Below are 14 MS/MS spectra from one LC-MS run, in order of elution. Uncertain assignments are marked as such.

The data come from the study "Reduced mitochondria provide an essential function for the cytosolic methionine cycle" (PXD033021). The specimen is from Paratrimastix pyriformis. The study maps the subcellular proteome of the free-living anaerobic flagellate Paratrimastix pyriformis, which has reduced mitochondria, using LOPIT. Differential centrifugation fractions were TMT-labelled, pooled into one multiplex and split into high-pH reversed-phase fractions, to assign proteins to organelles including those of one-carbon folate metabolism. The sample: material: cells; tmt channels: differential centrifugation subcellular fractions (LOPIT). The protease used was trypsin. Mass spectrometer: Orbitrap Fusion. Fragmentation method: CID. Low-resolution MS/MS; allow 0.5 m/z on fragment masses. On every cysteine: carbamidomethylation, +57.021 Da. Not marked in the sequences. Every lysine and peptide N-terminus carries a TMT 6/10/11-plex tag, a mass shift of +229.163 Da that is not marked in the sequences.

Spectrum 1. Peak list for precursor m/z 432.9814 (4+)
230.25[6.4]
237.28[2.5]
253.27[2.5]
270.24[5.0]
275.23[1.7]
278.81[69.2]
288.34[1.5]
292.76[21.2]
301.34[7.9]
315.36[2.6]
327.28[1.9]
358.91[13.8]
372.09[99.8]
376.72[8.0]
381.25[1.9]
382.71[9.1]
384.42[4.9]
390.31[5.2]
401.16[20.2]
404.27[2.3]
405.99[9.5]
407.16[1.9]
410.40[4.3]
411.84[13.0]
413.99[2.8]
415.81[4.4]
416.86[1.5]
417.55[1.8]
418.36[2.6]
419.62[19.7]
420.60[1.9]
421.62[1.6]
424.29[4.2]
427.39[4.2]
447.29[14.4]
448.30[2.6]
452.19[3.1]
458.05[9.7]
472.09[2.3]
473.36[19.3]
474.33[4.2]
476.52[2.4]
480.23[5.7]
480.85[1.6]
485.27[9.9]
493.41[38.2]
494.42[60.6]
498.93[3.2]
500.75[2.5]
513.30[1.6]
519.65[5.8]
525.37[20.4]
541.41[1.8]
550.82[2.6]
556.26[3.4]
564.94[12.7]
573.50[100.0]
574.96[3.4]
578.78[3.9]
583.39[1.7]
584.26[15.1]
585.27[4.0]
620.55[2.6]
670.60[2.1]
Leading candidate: CGHCNQ(deam)LRPK
Confidence: 65%
Other possibilities: CGHCN(deam)QLRPK - 35%
The doubt is over which residue is modified.
Explained peaks (best match): y2 +PK (473.36); y4²⁺ +LR (372.09); y6²⁺ +NQ(deam) (493.41); y7²⁺ +C (573.50); y7³⁺ (382.71); b1 +C (390.31); b2 +G (447.29); b3 +H (584.26); b3²⁺ (292.76); b6²⁺ +CNQ(deam) (494.42); b2 M+1 (448.30); y2 M+1 (474.33); b3 M+1 (585.27)

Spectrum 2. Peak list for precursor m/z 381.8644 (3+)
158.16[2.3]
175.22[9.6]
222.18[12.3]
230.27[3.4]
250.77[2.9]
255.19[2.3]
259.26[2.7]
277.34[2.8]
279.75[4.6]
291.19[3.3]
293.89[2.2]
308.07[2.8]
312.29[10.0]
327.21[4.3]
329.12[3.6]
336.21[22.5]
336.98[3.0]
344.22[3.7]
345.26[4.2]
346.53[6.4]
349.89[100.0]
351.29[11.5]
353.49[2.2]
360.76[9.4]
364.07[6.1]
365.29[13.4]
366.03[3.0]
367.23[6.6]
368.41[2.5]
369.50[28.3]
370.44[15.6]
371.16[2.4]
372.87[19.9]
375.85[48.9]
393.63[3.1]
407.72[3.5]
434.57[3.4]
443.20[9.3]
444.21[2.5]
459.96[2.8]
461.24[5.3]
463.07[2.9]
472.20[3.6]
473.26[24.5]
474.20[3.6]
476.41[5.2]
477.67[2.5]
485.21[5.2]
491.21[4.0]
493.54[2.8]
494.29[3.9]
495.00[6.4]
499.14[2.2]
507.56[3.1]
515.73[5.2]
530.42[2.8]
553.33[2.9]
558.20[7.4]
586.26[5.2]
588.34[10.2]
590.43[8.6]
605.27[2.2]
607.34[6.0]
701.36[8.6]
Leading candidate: GAN(deam)LDMHR
Confidence: 98%
PTMs: deamidation on N3
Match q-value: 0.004
Explained peaks: y1 +R (175.22); y2 +H (312.29); y3 +M (443.20); y3²⁺ (222.18); y4 +D (558.20); y5²⁺ +L (336.21); b3 +GAN(deam) (473.26); b4 +L (586.26); b5 +D (701.36); b5²⁺ (351.29); p-H2O³⁺ (375.85); y3 M+1 (444.21); b3 M+1 (474.20)

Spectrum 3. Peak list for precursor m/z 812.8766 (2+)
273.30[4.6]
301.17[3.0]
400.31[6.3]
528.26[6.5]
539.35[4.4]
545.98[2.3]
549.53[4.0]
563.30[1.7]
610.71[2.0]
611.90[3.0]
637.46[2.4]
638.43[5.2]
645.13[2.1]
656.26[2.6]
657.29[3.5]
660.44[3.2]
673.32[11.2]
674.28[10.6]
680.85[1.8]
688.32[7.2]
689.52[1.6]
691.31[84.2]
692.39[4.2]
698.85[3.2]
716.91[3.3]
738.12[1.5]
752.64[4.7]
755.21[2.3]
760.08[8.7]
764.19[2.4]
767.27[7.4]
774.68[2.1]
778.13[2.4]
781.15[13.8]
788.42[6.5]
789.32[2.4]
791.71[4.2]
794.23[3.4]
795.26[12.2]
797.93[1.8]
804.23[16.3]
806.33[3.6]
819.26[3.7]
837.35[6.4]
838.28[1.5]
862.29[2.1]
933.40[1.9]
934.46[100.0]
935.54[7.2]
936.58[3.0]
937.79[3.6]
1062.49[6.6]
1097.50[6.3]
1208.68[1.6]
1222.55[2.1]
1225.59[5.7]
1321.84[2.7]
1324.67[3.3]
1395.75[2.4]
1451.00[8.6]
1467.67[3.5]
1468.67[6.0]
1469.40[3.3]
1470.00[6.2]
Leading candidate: AVQCMN(deam)QCVER
Confidence: 98%
PTMs: deamidation on N6
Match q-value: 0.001
Explained peaks: y4 (563.30); y5 +Q (691.31); y6 +N(deam) (806.33); y8 +CM (1097.50); y9 +Q (1225.59); y10 +V (1324.67); b1 +A (301.17); b2 +V (400.31); b3 +Q (528.26); b4 +C (688.32); b5 +M (819.26); b6 +N(deam) (934.46); b7 +Q (1062.49); b8 +C (1222.55); b10 +VE (1451.00); y5-H2O (673.32); y6-H2O (788.42); a1 (273.30); a4 (660.44); p-H2O²⁺ (804.23); y5 M+1 (692.39); b6 M+1 (935.54)

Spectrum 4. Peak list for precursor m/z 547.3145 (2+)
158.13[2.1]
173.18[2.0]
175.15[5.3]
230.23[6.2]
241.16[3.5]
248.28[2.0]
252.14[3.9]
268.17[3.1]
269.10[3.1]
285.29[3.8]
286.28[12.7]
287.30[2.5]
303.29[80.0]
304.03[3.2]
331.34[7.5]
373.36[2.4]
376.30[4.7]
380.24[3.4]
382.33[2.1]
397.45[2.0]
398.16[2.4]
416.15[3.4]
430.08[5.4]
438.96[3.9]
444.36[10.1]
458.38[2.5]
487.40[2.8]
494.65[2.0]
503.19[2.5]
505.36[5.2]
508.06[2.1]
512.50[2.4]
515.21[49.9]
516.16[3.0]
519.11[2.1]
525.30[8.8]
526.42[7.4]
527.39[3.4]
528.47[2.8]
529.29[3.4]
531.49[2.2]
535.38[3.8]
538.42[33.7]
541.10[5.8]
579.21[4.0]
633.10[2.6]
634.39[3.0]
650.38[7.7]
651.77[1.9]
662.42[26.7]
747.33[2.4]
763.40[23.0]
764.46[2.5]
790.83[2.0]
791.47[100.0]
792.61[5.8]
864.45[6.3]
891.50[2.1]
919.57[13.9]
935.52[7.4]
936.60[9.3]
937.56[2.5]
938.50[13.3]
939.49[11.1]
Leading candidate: TLAFEQR
Confidence: 99%
PTMs: only the fixed ones
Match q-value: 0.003
Specificity: one end was not made by the enzyme
Explained peaks: y1 +R (175.15); y5 (650.38); y6 +L (763.40); b1 +T (331.34); b2 +L (444.36); b3 +A (515.21); b4 +F (662.42); b5 +E (791.47); b6 +Q (919.57); y1-NH3 (158.13); y2-H2O (285.29); y2-NH3 (286.28); a3 (487.40); a1 or y2 (303.29); p-H2O²⁺ (538.42); b3 M+1 (516.16); y6 M+1 (764.46); b5 M+1 (792.61)

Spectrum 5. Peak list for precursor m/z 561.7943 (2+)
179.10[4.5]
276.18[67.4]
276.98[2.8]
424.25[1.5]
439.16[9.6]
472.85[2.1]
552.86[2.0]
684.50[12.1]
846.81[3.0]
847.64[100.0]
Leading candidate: ALGGGVYPC
Confidence: 90%
PTMs: only the fixed ones
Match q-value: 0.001
Specificity: one end was not made by the enzyme
Explained peaks: y1 +C (179.10); y2 +P (276.18); y3 +Y (439.16); b6 (684.50); b7 +Y (847.64)

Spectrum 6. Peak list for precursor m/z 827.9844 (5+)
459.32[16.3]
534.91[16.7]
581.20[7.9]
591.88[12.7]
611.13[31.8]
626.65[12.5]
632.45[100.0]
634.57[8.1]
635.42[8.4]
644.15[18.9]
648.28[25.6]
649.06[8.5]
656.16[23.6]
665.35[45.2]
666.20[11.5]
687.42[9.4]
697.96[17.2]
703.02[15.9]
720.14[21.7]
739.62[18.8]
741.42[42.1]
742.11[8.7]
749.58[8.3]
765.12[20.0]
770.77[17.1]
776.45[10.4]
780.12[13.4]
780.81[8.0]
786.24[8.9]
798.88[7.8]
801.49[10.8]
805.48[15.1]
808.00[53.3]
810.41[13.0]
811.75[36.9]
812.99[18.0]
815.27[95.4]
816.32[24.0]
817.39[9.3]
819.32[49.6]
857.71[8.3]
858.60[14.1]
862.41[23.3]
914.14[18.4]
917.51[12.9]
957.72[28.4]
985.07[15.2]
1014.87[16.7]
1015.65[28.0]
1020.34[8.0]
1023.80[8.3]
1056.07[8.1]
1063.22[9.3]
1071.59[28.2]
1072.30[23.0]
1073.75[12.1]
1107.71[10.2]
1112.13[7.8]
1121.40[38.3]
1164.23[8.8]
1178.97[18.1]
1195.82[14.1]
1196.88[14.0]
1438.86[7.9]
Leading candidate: SGAQNEHDNLVTM(ox)HDVLDAQYLYDNEHEEAYLR at M+1
Confidence: 55%
Other possibilities: SGAQNEHDNLVTM(ox)HDVLDAQ(deam)YLYDNEHEEAYLR - 15%; SGAQNEHDNLVTM(ox)HDVLDAQYLYDN(deam)EHEEAYLR - 10%; another sequence or form - 20%
Explained peaks (best match): y7 (917.51); y7²⁺ (459.32); y9²⁺ +NE (581.20); y11 +YD (1438.86); y12²⁺ +L (776.45); y15²⁺ +AQY (957.72); y16²⁺ +D (1014.87); y17²⁺ +L (1071.59); y18²⁺ +V (1121.40); y19²⁺ +D (1178.97); y19³⁺ (786.24); b5 (687.42); b8²⁺ +EHD (534.91); b9²⁺ +N (591.88); b10²⁺ +L (648.28); b11²⁺ +V (697.96); b16³⁺ (665.35); b18³⁺ +LD (741.42); b20³⁺ +AQ (808.00); b21³⁺ +Y (862.41); b26³⁺ (1073.75)

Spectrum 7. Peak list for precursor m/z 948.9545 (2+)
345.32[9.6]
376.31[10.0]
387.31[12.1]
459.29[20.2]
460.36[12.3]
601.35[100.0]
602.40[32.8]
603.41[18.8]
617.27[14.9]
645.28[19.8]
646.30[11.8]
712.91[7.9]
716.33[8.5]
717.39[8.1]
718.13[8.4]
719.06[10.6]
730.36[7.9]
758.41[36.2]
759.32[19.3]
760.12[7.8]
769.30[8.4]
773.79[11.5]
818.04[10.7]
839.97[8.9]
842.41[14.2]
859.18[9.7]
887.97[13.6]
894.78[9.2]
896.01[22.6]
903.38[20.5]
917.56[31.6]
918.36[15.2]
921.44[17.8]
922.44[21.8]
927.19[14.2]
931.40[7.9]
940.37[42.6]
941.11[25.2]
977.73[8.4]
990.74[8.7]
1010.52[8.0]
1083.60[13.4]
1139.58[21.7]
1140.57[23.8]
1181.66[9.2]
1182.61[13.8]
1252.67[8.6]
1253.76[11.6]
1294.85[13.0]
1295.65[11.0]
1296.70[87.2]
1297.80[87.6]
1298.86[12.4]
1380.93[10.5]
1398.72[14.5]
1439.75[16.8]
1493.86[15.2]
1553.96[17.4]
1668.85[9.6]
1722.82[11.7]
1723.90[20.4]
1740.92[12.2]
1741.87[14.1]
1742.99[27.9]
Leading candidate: no peptide assigned

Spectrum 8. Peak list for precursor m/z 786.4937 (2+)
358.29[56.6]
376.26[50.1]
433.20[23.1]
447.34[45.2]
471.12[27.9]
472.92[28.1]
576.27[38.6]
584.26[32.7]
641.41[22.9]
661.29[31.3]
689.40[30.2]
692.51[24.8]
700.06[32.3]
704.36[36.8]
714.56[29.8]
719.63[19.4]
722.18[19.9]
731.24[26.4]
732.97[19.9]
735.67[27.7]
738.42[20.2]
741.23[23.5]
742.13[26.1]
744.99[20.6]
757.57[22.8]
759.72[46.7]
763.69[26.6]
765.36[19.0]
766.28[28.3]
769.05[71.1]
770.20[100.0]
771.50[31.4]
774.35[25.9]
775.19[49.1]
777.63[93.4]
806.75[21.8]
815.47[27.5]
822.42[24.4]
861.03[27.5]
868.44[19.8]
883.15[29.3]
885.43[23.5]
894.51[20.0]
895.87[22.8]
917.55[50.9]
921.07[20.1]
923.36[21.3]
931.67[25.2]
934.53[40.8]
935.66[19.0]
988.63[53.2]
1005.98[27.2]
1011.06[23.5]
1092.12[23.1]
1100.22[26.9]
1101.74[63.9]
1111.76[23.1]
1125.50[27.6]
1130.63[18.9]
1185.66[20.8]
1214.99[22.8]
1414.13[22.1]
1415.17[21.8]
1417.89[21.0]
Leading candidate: QILGQ(deam)ILEAK
Confidence: 98%
PTMs: deamidation on Q5
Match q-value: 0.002
Explained peaks: y1 +K (376.26); y2 +A (447.34); y3 +E (576.27); y4 +L (689.40); y6 +Q(deam)I (931.67); y7 +G (988.63); y8 +L (1101.74); b1 +Q (358.29); b2 +I (471.12); b3 +L (584.26); b4 +G (641.41); b5 +Q(deam) (770.20); b8 +ILE (1125.50); p-H2O²⁺ (777.63)

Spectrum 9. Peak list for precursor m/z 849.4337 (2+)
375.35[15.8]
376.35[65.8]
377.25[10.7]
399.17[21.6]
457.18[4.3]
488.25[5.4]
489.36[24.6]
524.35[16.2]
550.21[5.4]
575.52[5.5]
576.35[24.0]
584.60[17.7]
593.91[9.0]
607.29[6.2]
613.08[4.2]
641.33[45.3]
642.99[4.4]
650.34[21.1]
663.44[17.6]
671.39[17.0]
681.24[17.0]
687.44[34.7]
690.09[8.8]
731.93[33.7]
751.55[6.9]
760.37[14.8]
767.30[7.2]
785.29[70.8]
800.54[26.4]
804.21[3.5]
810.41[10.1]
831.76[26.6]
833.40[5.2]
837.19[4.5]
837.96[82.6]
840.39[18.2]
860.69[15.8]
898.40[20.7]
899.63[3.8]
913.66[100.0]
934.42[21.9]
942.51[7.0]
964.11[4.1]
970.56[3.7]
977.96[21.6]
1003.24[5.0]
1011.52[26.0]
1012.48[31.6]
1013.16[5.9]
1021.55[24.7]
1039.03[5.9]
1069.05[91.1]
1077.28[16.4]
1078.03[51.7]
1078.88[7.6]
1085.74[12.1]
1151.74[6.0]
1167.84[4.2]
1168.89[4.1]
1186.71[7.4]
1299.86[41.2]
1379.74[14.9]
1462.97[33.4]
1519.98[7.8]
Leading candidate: AGDTILIGDTLYGC
Confidence: 99%
PTMs: only the fixed ones
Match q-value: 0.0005
Specificity: one end was not made by the enzyme
Explained peaks: y3 +YGC (399.17); y7 (785.29); y8 +I (898.40); y9 +L (1011.52); b5 (687.44); b6 +L (800.54); b7 +I (913.66); b8 +G (970.56); b9 +D (1085.74); b10 +T (1186.71); b11 +L (1299.86); b12 +Y (1462.97); b13 +G (1519.98); y7-H2O (767.30); y13-H2O (1379.74); p-H2O²⁺ (840.39)

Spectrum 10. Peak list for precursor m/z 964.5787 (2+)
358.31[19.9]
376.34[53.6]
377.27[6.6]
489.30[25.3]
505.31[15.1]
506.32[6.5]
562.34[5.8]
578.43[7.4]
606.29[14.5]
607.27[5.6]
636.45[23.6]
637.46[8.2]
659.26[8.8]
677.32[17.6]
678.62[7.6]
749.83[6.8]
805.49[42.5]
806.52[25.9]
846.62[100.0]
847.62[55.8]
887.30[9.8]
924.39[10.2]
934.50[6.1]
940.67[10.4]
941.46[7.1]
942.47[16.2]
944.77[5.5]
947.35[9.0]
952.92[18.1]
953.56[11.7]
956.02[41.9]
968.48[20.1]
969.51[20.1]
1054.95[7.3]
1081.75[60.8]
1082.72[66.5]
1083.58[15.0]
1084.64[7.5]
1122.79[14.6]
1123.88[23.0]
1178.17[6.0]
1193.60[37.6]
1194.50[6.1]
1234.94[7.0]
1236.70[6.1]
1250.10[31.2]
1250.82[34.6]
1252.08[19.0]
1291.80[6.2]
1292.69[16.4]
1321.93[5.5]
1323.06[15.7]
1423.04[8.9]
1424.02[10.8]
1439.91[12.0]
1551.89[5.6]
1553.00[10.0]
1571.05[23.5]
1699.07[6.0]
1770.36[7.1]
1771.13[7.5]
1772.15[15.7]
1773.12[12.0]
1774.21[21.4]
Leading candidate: QFTAQYLPLFIK at M+1
Confidence: 99%
PTMs: only the fixed ones
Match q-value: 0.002
Explained peaks: y1 +K (376.34); y2 +I (489.30); y3 +F (636.45); y5 +PL (846.62); y7 +YL (1122.79); y8 +Q (1250.82); y9 +A (1321.93); y10 +T (1423.04); b1 +Q (358.31); b2 +F (505.31); b3 +T (606.29); b4 +A (677.32); b5 +Q (805.49); b6 +Y (968.48); b7 +L (1081.75); b9 +PL (1291.80); b11 +FI (1551.89); y11-NH3 (1553.00); a3 (578.43); p-NH3²⁺ (956.02); y1 M+1 (377.27); b2 M+1 (506.32); b3 M+1 (607.27); y3 M+1 (637.46); b5 M+1 (806.52); y5 M+1 (847.62)

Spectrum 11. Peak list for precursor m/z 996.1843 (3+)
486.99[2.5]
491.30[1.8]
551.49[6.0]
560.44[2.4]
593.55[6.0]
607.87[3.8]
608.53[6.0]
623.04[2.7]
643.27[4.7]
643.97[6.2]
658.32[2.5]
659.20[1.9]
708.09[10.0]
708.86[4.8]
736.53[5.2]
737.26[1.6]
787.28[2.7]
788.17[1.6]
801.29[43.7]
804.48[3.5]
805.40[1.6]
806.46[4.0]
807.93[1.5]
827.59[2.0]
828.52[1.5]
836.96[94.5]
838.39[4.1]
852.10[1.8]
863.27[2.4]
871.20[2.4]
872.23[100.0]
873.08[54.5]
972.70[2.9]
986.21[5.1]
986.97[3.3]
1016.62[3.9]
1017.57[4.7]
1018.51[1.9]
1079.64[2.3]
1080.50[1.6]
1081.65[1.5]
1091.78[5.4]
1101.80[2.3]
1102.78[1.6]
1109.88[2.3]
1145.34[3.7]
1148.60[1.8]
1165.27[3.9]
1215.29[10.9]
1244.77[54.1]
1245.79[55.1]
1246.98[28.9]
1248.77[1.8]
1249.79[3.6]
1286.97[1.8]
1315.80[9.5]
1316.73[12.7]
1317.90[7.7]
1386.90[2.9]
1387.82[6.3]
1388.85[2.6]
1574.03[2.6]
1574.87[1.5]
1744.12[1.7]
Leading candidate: HLLPNPAELAEGEAAPMPLFVADHAF
Confidence: 99%
PTMs: only the fixed ones
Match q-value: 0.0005
Specificity: one end was not made by the enzyme
Explained peaks: y5 (560.44); y7 +FV (806.46); y9 +PL (1016.62); y11 +PM (1244.77); y11²⁺ (623.04); y12 +A (1315.80); y13 +A (1386.90); y15²⁺ +GE (787.28); b3 +HLL (593.55); b5 +PN (804.48); b7 +PA (972.70); b7²⁺ (486.99); b8 +E (1101.80); b8²⁺ (551.49); b11²⁺ +LAE (708.09); b12²⁺ +G (736.53); b13²⁺ +E (801.29); b15²⁺ +AA (872.23); b17²⁺ +PM (986.21); b22²⁺ (1249.79); b14-H2O²⁺ (827.59); b15-H2O²⁺ (863.27); b5 M+1 (805.40); b8 M+1 (1102.78)

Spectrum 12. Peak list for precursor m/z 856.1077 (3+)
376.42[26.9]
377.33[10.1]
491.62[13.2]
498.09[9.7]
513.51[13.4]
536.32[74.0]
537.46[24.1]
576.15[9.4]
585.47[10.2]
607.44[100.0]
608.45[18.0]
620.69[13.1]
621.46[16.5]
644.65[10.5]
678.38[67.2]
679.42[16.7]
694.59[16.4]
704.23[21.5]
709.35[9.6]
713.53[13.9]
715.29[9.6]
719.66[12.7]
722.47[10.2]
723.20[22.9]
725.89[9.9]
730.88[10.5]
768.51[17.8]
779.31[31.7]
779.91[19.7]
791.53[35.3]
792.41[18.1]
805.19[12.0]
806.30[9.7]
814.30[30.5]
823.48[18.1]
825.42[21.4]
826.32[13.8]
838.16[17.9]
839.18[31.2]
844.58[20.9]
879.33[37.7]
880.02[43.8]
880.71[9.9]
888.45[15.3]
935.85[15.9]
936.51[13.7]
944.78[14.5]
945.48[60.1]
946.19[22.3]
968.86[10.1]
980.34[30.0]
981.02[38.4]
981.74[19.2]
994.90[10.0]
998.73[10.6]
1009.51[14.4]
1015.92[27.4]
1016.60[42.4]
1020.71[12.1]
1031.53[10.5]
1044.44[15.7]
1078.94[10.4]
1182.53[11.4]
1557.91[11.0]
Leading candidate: DYVAFSQ(deam)QAFGLSMIAACK
Confidence: 30%
Other possibilities: DYVAFSQQ(deam)AFGLSMIAACK - 25%; another sequence or form - 45%
The doubt is over which residue is modified.
Explained peaks (best match): y1 +K (376.42); y2 +C (536.32); y5 +IAA (791.53); y7 +SM (1009.51); b5 (825.42); b10²⁺ (694.59); b11²⁺ +G (723.20); b12 +L (1557.91); b12²⁺ (779.31); b14²⁺ +SM (888.45); b17²⁺ +IAA (1015.92); b14-H2O²⁺ (879.33); y3 or b3 (607.44); y4 or b4 (678.38); y16²⁺ or b16²⁺ (980.34); y2 M+1 (537.46); y5 M+1 (792.41); b5 M+1 (826.32)

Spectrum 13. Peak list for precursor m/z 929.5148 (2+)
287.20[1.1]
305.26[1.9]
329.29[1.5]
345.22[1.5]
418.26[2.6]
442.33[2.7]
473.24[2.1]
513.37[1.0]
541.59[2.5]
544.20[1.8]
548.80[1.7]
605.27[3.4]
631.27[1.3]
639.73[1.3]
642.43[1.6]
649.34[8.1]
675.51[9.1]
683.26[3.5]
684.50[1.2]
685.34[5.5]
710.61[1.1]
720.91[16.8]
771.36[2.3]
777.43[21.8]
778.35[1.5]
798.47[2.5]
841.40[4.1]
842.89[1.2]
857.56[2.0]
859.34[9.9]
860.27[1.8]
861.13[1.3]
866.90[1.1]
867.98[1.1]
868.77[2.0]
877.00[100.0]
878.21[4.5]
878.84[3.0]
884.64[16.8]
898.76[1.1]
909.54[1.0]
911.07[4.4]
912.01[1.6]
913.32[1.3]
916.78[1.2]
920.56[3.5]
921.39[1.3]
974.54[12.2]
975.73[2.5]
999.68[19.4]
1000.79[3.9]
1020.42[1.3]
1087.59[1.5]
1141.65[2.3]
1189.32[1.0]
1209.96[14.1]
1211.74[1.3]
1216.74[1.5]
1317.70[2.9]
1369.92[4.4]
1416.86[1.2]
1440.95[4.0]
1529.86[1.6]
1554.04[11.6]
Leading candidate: VIVTEIDPICALQAS
Confidence: 99%
PTMs: only the fixed ones
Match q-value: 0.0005
Specificity: one end was not made by the enzyme
Explained peaks: y3 +QAS (305.26); y4 +L (418.26); y6 +CA (649.34); y8 +PI (859.34); y9 +D (974.54); y12 +TEI (1317.70); b2 +VI (442.33); b3 +V (541.59); b6 +TEI (884.64); b7 +D (999.68); b9 +PI (1209.96); b10 +C (1369.92); b11 +A (1440.95); b12 +L (1554.04); y8-H2O (841.40); p-H2O²⁺ (920.56); y8 M+1 (860.27); y9 M+1 (975.73); b7 M+1 (1000.79)

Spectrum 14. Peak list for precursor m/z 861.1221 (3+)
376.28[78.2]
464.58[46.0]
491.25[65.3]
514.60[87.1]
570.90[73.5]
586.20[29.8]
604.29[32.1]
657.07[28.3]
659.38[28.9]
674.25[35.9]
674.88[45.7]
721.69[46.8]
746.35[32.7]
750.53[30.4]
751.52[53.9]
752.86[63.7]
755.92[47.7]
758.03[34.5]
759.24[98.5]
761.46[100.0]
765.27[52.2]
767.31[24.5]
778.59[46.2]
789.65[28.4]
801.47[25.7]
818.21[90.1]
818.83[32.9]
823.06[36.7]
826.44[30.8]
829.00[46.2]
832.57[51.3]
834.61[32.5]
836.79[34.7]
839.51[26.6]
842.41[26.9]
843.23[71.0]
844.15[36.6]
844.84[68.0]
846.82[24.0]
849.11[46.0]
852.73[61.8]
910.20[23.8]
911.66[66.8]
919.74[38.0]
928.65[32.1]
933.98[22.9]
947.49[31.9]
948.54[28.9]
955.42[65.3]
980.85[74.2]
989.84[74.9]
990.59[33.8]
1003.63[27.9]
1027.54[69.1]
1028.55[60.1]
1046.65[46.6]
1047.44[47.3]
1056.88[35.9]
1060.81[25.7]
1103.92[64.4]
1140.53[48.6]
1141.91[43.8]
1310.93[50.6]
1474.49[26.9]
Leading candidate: GQEDVLGVLMN(deam)SEFDLIDK
Confidence: 75%
Other possibilities: another sequence or form - 25%
Explained peaks: y1 +K (376.28); y2 +D (491.25); y3 +I (604.29); y5 +DL (832.57); y10²⁺ (721.69); b4 (659.38); b7 +VLG (928.65); b8 +V (1027.54); b9 +L (1140.53); b9²⁺ (570.90); b16²⁺ (989.84); b18²⁺ +ID (1103.92); y13-H2O²⁺ (846.82)